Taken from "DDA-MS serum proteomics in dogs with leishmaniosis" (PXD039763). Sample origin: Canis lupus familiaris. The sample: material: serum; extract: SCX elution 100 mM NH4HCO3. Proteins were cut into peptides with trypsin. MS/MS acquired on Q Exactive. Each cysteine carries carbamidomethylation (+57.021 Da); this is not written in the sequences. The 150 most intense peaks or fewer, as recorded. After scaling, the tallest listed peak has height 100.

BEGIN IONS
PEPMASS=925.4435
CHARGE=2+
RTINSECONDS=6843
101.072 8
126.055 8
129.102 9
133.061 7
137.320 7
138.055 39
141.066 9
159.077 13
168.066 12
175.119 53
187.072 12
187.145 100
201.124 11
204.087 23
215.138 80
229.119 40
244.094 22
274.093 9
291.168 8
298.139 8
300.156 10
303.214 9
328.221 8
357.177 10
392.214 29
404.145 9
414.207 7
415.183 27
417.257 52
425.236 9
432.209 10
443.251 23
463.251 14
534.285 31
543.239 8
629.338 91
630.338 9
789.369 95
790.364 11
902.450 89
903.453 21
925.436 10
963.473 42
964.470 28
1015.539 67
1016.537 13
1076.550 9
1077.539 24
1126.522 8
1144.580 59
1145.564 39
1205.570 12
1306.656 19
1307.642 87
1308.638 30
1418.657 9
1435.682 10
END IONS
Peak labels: 175.119 y1 +R; 303.214 y2 +K; 417.257 y3 +N; 629.338 y5 +PD; 789.369 y6 +C; 902.450 y7 +L; 1015.539 y8 +L; 1144.580 y9 +E; 1307.642 y10 +Y; 187.072 b2 +AD; 300.156 b3 +L; 415.183 b4 +D; 543.239 b5 +Q; 159.077 a2; 925.436 parent²⁺; 201.124 int. DL-CO; 229.119 int. DL; 244.094 int. DQ; 357.177 int. LDQ; 101.072 immonium Q; 630.338 y5 iso1; 903.453 y7 iso1; 1016.537 y8 iso1; 1308.638 y10 iso1
Rank 1: ADLDQYELLCPDNKR, 99%
Elemental formula: C78H124N22O28S
Calculated monoisotopic mass: 1848.8676 Da
Precursor mass error: +2.6 ppm
Intensity explained: 56%
Bond coverage: 12 of 14